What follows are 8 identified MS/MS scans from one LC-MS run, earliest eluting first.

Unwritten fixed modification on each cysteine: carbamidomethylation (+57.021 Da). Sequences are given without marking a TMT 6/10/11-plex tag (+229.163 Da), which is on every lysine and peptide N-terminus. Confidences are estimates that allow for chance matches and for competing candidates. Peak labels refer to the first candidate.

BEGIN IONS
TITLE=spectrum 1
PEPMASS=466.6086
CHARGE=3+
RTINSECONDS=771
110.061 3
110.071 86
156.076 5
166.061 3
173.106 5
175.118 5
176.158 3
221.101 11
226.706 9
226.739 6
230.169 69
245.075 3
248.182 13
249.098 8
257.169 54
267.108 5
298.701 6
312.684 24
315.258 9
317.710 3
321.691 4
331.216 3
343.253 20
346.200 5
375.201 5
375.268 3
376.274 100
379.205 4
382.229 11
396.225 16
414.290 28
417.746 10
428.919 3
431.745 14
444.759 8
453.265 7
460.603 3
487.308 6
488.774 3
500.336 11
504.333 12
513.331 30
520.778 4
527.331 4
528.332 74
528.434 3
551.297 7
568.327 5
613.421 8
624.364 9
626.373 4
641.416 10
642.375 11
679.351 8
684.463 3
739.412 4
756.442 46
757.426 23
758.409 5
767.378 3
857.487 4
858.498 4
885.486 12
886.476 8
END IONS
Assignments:
m/z 376.274: y1
m/z 513.331: y2
m/z 257.169: y2 2+
m/z 642.375: y3
m/z 321.691: y3 2+
m/z 379.205: y4 2+
m/z 343.253: b1
m/z 414.290: b2
m/z 528.332: b3
m/z 641.416: b4
m/z 756.442: b5
m/z 885.486: b6
m/z 624.364: y3-H2O
m/z 312.684: y3-H2O 2+
m/z 739.412: b5-NH3
m/z 315.258: a1
m/z 500.336: a3
m/z 613.421: a4
m/z 857.487: a6
m/z 460.603: p-H2O 3+
m/z 245.075: DE internal
m/z 249.098: EH-H2O internal
m/z 267.108: EH internal
m/z 110.071: Imm-H
m/z 230.169: whole tag
m/z 886.476: b6 iso1
Peptide: LANIDEHK
Reliability: 99%
Other candidates: none
Monoisotopic mass: 1396.8080 Da
Explained intensity: 72%
Backbone bonds with an ion: 7 of 7

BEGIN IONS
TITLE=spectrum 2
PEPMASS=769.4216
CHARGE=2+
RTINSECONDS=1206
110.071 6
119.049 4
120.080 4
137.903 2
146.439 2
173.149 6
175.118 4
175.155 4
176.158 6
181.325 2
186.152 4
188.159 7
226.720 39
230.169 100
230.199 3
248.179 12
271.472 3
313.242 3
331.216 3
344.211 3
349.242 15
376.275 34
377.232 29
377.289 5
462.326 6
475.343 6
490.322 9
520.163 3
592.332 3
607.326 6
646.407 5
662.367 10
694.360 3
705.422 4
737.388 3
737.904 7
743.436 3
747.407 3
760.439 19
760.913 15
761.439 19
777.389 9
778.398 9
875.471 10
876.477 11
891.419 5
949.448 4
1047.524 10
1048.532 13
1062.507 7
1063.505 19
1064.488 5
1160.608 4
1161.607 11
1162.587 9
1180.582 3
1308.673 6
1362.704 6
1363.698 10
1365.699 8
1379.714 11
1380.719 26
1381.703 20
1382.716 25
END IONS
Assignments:
m/z 376.275: y1
m/z 475.343: y2
m/z 646.407: y4
m/z 760.439: y5
m/z 875.471: y6
m/z 1047.524: y8
m/z 1160.608: y9
m/z 377.232: b1
m/z 490.322: b2
m/z 662.367: b4
m/z 777.389: b5
m/z 891.419: b6
m/z 1062.507: b8
m/z 743.436: y5-NH3
m/z 349.242: a1
m/z 462.326: a2
m/z 120.080: Imm-F
m/z 230.169: whole tag
m/z 761.439: y5 iso1
m/z 778.398: b5 iso1
m/z 876.477: y6 iso1
m/z 1048.532: y8 iso1
m/z 1063.505: b8 iso1
m/z 1161.607: y9 iso1
Peptide: FIGDDNGNVK with an M+1 precursor
Reliability: 99%
Other candidates: none
Monoisotopic mass: 1535.8350 Da
Explained intensity: 55%
Backbone bonds with an ion: 7 of 9

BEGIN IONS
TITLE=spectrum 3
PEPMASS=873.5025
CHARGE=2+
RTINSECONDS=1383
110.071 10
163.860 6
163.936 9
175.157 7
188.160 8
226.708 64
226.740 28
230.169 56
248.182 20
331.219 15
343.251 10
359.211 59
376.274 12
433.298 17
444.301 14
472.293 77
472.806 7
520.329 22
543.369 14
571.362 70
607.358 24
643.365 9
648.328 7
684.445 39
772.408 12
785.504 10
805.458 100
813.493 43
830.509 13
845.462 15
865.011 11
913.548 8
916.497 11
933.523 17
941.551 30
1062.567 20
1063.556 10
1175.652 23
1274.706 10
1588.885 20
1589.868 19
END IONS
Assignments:
m/z 376.274: y1
m/z 433.298: y2
m/z 520.329: y3
m/z 607.358: y4
m/z 805.458: y6
m/z 933.523: y7
m/z 1062.567: y8
m/z 1175.652: y9
m/z 1274.706: y10
m/z 359.211: b1
m/z 472.293: b2
m/z 571.362: b3
m/z 684.445: b4
m/z 813.493: b5
m/z 941.551: b6
m/z 916.497: y7-NH3
m/z 331.219: a1
m/z 444.301: a2
m/z 543.369: a3
m/z 785.504: a5
m/z 913.548: a6
m/z 865.011: p-NH3 2+
m/z 230.169: whole tag
m/z 1063.556: y8 iso1
Peptide: ELVLEQPTSSGK
Reliability: 99%
Other candidates: none
Monoisotopic mass: 1744.9977 Da
Explained intensity: 73%
Backbone bonds with an ion: 10 of 11

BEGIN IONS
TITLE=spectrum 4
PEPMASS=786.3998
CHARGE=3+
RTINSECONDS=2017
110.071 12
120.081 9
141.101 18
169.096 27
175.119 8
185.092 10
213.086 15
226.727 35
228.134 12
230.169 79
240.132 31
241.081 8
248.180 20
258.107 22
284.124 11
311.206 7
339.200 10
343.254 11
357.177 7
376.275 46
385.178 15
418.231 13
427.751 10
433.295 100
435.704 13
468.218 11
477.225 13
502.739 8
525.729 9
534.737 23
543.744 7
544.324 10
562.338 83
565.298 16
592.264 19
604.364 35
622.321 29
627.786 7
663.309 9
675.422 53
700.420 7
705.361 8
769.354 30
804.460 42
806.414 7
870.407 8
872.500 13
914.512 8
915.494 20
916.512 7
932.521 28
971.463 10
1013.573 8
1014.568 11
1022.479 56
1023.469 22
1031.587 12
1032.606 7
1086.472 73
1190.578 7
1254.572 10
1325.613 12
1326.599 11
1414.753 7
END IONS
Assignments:
m/z 376.275: y1
m/z 433.295: y2
m/z 562.338: y3
m/z 675.422: y4
m/z 804.460: y5
m/z 932.521: y6
m/z 1031.587: y7
m/z 418.231: b2
m/z 565.298: b3
m/z 622.321: b4
m/z 769.354: b5
m/z 870.407: b6
m/z 971.463: b7
m/z 1086.472: b8
m/z 1254.572: b10
m/z 1325.613: b11
m/z 544.324: y3-H2O
m/z 914.512: y6-H2O
m/z 915.494: y6-NH3
m/z 1013.573: y7-H2O
m/z 1014.568: y7-NH3
m/z 705.361: b5-CH4SO
m/z 806.414: b6-CH4SO
m/z 1022.479: b8-CH4SO
m/z 1190.578: b10-CH4SO
m/z 141.101: PA-CO internal
m/z 169.096: PA internal
m/z 185.092: DP-CO internal
m/z 213.086: DP internal
m/z 228.134: VQ internal
m/z 240.132: PAA internal
m/z 258.107: QE internal
m/z 284.124: DPA internal
m/z 339.200: PAAV internal
m/z 357.177: VQE internal
m/z 120.081: Imm-F
m/z 230.169: whole tag
m/z 916.512: y6-NH3 iso1
m/z 1023.469: b8-CH4SO iso1
m/z 1032.606: y7 iso1
m/z 1326.599: b11 iso1
Peptide: GMFGM(+15.99)TTDPAAVQELEGK with an M+1 precursor
Reliability: 99%
Other candidates: none
Monoisotopic mass: 2355.1856 Da
Explained intensity: 76%
Backbone bonds with an ion: 15 of 17

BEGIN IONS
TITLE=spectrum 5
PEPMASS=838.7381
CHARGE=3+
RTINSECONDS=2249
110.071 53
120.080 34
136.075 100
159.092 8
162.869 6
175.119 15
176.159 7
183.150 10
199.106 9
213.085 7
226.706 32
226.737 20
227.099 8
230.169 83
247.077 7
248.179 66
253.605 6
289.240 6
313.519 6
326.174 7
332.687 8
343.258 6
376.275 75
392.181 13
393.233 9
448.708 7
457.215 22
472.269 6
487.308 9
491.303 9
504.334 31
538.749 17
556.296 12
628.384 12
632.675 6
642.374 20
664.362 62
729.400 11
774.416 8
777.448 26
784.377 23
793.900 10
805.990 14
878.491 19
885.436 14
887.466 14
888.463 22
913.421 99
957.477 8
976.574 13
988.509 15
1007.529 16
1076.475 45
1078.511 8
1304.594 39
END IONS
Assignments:
m/z 376.275: y1
m/z 504.334: y2
m/z 664.362: y3
m/z 332.687: y3 2+
m/z 777.448: y4
m/z 878.491: y5
m/z 1007.529: y6
m/z 393.233: b1
m/z 556.296: b2
m/z 784.377: b5
m/z 913.421: b6
m/z 1076.475: b7
m/z 1304.594: b9
m/z 487.308: y2-NH3
m/z 885.436: a6
m/z 247.077: DM internal
m/z 392.181: YID internal
m/z 136.075: Imm-Y
m/z 230.169: whole tag
Peptide: YYGGNEYIDMAETLCQK with an M+1 precursor
Reliability: 99%
Other candidates: none
Monoisotopic mass: 2512.2020 Da
Explained intensity: 57%
Backbone bonds with an ion: 12 of 16

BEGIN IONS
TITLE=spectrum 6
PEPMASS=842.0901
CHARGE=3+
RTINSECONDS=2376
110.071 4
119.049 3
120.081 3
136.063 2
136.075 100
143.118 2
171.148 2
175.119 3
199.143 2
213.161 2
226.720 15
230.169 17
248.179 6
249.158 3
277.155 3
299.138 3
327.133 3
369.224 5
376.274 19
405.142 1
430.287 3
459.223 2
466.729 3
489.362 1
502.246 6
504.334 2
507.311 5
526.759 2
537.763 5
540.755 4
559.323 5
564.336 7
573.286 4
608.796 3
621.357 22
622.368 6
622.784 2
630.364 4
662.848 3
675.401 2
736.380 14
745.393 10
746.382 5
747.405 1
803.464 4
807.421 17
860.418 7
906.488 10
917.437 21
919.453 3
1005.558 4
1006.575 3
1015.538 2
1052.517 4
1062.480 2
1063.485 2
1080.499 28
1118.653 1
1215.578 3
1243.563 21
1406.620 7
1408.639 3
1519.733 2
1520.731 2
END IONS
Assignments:
m/z 376.274: y1
m/z 507.311: y2
m/z 564.336: y3
m/z 621.357: y4
m/z 736.380: y5
m/z 807.421: y6
m/z 906.488: y7
m/z 1005.558: y8
m/z 1118.653: y9
m/z 430.287: b2
m/z 559.323: b3
m/z 630.364: b4
m/z 745.393: b5
m/z 860.418: b6
m/z 917.437: b7
m/z 1080.499: b8
m/z 1243.563: b9
m/z 1406.620: b10
m/z 1062.480: b8-H2O
m/z 1063.485: b8-NH3
m/z 1052.517: a8
m/z 1215.578: a9
m/z 171.148: VV-CO internal
m/z 199.143: VV internal
m/z 213.161: LV internal
m/z 249.158: YL-CO internal
m/z 277.155: YL internal
m/z 299.138: YY-CO internal
m/z 327.133: YY internal
m/z 136.075: Imm-Y
m/z 230.169: whole tag
m/z 622.368: y4 iso1
m/z 1006.575: y8 iso1
Peptide: TVEADN(+0.98)GYYYLVVADGGMK
Reliability: 98%
Other candidates: none
Monoisotopic mass: 2523.2609 Da
Explained intensity: 78%
Backbone bonds with an ion: 17 of 18

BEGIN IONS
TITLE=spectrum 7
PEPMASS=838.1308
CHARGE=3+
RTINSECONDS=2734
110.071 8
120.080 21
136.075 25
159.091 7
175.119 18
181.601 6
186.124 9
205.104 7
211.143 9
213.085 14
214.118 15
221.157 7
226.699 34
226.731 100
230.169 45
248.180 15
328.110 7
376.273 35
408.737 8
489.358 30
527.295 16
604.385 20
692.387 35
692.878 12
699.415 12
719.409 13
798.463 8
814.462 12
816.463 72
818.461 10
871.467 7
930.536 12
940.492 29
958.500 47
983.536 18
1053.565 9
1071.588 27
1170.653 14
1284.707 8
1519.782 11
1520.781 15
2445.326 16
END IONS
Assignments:
m/z 376.273: y1
m/z 489.358: y2
m/z 604.385: y3
m/z 719.409: y4
m/z 816.463: y5
m/z 408.737: y5 2+
m/z 699.415: b4
m/z 814.462: b5
m/z 871.467: b6
m/z 958.500: b7
m/z 1071.588: b8
m/z 1170.653: b9
m/z 1284.707: b10
m/z 798.463: y5-H2O
m/z 940.492: b7-H2O
m/z 1053.565: b8-H2O
m/z 186.124: VN-CO internal
m/z 211.143: IP internal
m/z 213.085: PD internal
m/z 214.118: VN internal
m/z 328.110: PDD internal
m/z 230.169: whole tag
Peptide: LINEN(+0.98)GSIVNVAEIPDDLK
Reliability: 98%
Other candidates: none
Monoisotopic mass: 2511.3838 Da
Explained intensity: 53%
Backbone bonds with an ion: 12 of 18

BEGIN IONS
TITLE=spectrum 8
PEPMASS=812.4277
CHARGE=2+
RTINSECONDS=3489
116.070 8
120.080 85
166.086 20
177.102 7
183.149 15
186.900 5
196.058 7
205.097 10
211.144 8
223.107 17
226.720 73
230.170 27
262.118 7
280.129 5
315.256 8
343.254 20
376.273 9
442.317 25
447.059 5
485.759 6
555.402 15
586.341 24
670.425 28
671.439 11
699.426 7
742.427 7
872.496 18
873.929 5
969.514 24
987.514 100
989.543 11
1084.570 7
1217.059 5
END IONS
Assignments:
m/z 166.086: y1
m/z 223.107: y2
m/z 280.129: y3
m/z 343.254: b1
m/z 442.317: b2
m/z 555.402: b3
m/z 670.425: b4
m/z 872.496: b6
m/z 987.514: b7
m/z 1084.570: b8
m/z 205.097: y2-H2O
m/z 262.118: y3-H2O
m/z 969.514: b7-H2O
m/z 315.256: a1
m/z 183.149: PL-CO internal
m/z 211.144: PL internal
m/z 120.080: Imm-F
m/z 230.170: whole tag
m/z 671.439: b4 iso1
Peptide: IVLDSDDPLFGGF
Reliability: 99%
Other candidates: none
Monoisotopic mass: 1622.8395 Da
Explained intensity: 71%
Backbone bonds with an ion: 10 of 12

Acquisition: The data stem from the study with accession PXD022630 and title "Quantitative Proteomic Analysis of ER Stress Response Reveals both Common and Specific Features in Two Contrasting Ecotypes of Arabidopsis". The sample was taken from Arabidopsis thaliana. Conditions of this sample: material: whole seedlings. Digestion protease: trypsin. Which instrument and fragmentation? Q Exactive and HCD.